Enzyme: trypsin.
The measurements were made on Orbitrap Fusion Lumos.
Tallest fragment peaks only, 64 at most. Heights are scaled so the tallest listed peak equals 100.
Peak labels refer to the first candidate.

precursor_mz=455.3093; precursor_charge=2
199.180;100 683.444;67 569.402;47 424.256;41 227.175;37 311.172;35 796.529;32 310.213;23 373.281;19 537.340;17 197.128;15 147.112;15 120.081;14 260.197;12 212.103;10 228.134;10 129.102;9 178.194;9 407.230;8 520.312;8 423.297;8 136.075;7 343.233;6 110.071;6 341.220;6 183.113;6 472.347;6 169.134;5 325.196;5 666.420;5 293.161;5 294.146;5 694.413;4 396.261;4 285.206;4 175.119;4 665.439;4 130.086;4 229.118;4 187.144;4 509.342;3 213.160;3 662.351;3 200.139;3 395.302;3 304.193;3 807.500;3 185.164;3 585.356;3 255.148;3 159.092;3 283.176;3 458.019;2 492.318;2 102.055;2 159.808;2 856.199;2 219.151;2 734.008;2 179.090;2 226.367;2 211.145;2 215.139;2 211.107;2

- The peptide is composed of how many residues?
  A total of 8 residues.

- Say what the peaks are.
  - 129.102: y1-H2O+
- 130.086: y1-NH3+
- 147.112: y1+
- 169.134: internal-PV-CO
- 185.164: internal-VI-CO
- 197.128: internal-PV
- 199.180: a2+
- 200.139: internal-LN-CO
- 212.103: internal-NP
- 213.160: internal-VI
- 227.175: b2+
- 228.134: internal-LN
- 260.197: y2+
- 285.206: y5++
- 310.213: internal-PVI
- 311.172: internal-NPV
- 341.220: b3+
- 373.281: y3+
- 423.297: internal-PVII
- 424.256: internal-LNPV
- 472.347: y4+
- 509.342: a5+
- 520.312: b5-NH3+
- 537.340: b5+
- 569.402: y5+
- 666.420: y6-NH3+
- 683.444: y6+
- 796.529: y7+

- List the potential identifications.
  ILNPVIIK, 99%

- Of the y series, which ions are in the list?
  y1, y2, y3, y4, y5, y6 and y7.

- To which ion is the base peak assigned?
  That's a2+ at m/z 199.180, in other words the first 2 residues (IL), charge 1+, minus CO.

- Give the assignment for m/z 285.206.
  The m/z 285.206 peak is y5++, meaning the last 5 residues (PVIIK), charge 2+.